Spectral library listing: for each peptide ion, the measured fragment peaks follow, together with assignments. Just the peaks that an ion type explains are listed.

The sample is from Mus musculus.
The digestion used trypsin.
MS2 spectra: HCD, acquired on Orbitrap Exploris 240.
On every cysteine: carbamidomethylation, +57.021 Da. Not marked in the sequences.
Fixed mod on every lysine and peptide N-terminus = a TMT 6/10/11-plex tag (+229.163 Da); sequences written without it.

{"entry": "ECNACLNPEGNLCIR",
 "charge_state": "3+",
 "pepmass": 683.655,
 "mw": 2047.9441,
 "mz": [133.043, 175.119, 230.170, 359.212, 479.742, 519.244, 633.285, 676.325, 704.322, 732.380, 836.358, 861.423, 864.353, 958.476, 1072.519, 1091.480],
 "I": [44, 26, 68, 14, 13, 15, 62, 19, 66, 56, 29, 26, 59, 100, 18, 14],
 "ion": ["imm(C(cam))", "y1", "whole tag", "b1", "y8++", "b2", "b3", "a4", "b4", "y6", "a5", "y7", "b5", "y8", "y9", "b7"]}
Posterior probability: 0.99